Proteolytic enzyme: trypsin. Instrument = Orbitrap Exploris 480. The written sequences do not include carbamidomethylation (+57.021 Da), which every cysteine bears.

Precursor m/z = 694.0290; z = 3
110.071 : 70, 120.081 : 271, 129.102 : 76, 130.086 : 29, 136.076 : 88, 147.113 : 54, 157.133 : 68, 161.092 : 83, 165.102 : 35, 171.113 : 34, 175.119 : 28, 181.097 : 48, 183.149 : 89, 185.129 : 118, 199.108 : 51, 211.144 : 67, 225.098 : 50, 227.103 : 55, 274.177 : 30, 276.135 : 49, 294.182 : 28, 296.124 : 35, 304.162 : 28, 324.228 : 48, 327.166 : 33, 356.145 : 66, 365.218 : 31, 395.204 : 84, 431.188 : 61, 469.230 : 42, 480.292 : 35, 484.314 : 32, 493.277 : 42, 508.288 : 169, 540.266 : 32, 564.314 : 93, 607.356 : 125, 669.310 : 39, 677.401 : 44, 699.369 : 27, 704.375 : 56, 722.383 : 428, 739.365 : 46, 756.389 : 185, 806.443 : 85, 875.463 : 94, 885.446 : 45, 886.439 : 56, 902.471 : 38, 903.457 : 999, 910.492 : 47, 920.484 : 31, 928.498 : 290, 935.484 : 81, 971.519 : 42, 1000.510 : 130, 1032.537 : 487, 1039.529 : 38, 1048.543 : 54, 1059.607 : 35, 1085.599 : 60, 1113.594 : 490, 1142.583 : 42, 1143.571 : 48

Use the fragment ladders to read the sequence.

Precursor: m/z 694.0290; charge: 3+; neutral mass: 2079.065 Da.

Beginning at water plus a proton (19.018), read the y ions from the C-terminus:
y1 147.113: +128.095 = K
y2 294.182: +147.069 = F
y3 365.218: +71.036 = A
y4 493.277: +128.059 = Q
y5 564.314: +71.037 = A
y6 677.401: +113.087 = L/I
y7 806.443: +129.042 = E
y8 935.484: +129.041 = E
y9 1032.537: +97.053 = P
Step from the final y ion to the whole peptide (MH+): 1047.54 = a stretch that the mass alone does not identify

b series | from N-terminus | start H+ (1.007):
b2 225.098: +224.091 = perhaps H + S (order unknown)
b4 395.204: +170.106 = perhaps A + V, or G + L/I (order unknown)
b5 508.288: +113.084 = L/I
b6 607.356: +99.068 = V
b7 722.383: +115.027 = D
b9 920.484: +198.101 = perhaps P + T (order unknown)
b10 1048.543: +128.059 = Q

Result: [224.091 Da][170.106 Da]LVD[198.101 Da]QPEELAQAFK, incomplete where a mass is shown. Each L may be isoleucine.

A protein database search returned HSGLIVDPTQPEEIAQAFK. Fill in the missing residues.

224.091 = HS (calculated 224.091)
170.106 = GL (calculated 170.106)
198.101 = PT (calculated 198.100)
Total: 2079.064 Da calculated, 2079.065 Da from the precursor.

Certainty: 0.99
Peaks accounted for: {"110.071": "H immonium", "120.081": "F immonium", "129.102": "y1-H2O", "130.086": "y1-NH3", "147.113": "y1", "157.133": "int. IA-CO", "171.113": "int. GL", "181.097": "int. PT-H2O", "185.129": "int. IA", "199.108": "int. PT", "225.098": "b2", "227.103": "int. PE", "294.182": "y2", "327.166": "int. PTQ", "356.145": "int. PEE", "365.218": "y3", "395.204": "b4", "469.230": "int. PEEI", "480.292": "a5", "493.277": "y4", "508.288": "b5", "540.266": "int. PEEIA", "564.314": "y5", "607.356": "b6", "677.401": "y6", "704.375": "b7-H2O", "722.383": "b7", "806.443": "y7", "885.446": "b17-NH3 2+", "902.471": "b9-H2O", "920.484": "b9", "928.498": "y17 2+", "935.484": "y8", "1032.537": "y9", "1048.543": "b10", "1142.583": "y10-H2O", "1143.571": "y10-NH3"}